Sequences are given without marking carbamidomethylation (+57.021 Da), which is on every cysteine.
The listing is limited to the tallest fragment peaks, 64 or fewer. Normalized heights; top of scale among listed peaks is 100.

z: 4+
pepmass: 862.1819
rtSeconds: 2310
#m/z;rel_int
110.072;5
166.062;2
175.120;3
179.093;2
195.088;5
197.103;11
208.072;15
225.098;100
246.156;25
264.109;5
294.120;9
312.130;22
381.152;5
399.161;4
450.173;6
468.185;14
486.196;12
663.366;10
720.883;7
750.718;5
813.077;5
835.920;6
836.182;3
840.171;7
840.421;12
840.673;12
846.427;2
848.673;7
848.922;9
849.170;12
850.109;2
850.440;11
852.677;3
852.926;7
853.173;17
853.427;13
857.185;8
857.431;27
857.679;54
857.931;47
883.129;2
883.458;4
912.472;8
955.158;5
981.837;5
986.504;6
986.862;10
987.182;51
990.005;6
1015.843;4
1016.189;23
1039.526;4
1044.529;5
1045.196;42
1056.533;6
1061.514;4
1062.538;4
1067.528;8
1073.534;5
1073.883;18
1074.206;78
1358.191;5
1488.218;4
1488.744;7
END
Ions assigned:
* 110.072 = Imm-H
* 175.120 = y1
* 197.103 = a2
* 225.098 = b2
* 246.156 = y2
* 294.120 = b3-H2O
* 312.130 = b3
* 381.152 = b4-H2O
* 399.161 = b4
* 468.185 = b5-H2O
* 486.196 = b5
* 663.366 = y12(2+)
* 720.883 = y13(2+)
* 840.171 = y30(4+)
* 840.421 = y30(4+) M+1
* 840.673 = y30(4+) M+2
* 846.427 = b15(2+)
* 850.109 = y22(3+)
* 850.440 = y22(3+) M+1
* 857.431 = parent-H2O(4+)
* 857.679 = parent-NH3(4+)
* 857.931 = parent-NH3(4+) M+1
* 883.129 = y23(3+)
* 883.458 = y23(3+) M+1
* 987.182 = y26(3+)
* 990.005 = y18(2+)
* 1016.189 = y27(3+)
* 1039.526 = y10-NH3
* 1045.196 = y28(3+)
* 1056.533 = y10
* 1074.206 = y29(3+)
Putative peptide: SHSSSPQSVLWNRPQPSEDRLPSQQGLAEAR with an M+1 precursor (prob. 0.90)
Bonds covered: 14 of 30
Taxon: Homo sapiens
Measured neutral mass: 3444.698 Da (M+1 peak)

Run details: The biological material was derived from Homo sapiens. Proteolytic enzyme: trypsin. MS/MS fragmentation: HCD.